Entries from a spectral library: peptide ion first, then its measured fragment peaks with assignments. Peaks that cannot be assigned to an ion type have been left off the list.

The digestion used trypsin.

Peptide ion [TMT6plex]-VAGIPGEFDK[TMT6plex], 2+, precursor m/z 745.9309
921.486  26 [y6]
638.370  7 [y3]
570.380  31 [b4]
546.219  6 [int. PGEFD]
542.385  27 [a4]
491.301  6 [y2]
457.296  76 [b3]
400.274  20 [b2]
376.275  71 [y1]
329.238  31 [b1]
301.243  25 [a1]
284.123  9 [int. PGE]
230.170  100 [intact tag]
155.081  6 [int. PG]
Estimated confidence: 90%